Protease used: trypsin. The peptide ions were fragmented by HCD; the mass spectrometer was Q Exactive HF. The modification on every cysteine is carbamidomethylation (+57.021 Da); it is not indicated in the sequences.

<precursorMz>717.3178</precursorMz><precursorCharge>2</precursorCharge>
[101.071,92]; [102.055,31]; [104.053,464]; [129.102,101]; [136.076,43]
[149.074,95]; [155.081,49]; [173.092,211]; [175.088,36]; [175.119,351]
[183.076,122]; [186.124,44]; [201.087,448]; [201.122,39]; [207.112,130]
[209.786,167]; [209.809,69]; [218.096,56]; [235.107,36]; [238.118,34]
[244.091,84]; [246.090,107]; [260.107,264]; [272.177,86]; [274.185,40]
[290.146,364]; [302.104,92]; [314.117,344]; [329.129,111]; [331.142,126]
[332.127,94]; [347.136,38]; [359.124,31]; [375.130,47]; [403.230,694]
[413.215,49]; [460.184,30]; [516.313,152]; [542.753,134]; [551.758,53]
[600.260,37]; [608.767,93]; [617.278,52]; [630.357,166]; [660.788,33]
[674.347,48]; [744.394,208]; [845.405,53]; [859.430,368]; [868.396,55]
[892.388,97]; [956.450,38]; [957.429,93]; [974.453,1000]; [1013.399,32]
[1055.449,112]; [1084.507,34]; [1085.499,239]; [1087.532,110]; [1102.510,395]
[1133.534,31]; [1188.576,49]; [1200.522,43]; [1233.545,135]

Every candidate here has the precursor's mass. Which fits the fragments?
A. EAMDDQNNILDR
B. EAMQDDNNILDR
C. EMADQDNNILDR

B, sequence EAMQDDNNILDR. The b and y ion matches total 12 for A, 15 for B and 10 for C.

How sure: confident, 99%
Ion assignments:
ion	m/z
immonium Q	101.071
a1	102.055
immonium M	104.053
a2	173.092
y1	175.119
b2-H2O	183.076
b2	201.087
internal QD	244.091
internal MQ	260.107
y2	290.146
b3-H2O	314.117
internal AMQ	331.142
b3	332.127
internal MQD	375.130
y3	403.230
b4	460.184
y4	516.313
y9-H2O^2	542.753
y9^2	551.758
y10-NH3^2	608.767
y10^2	617.278
y5	630.357
y6	744.394
y7	859.430
y8-H2O	956.450
y8-NH3	957.429
y8	974.453
b9-H2O	1013.399
y9-H2O	1084.507
y9	1102.510
y10	1233.545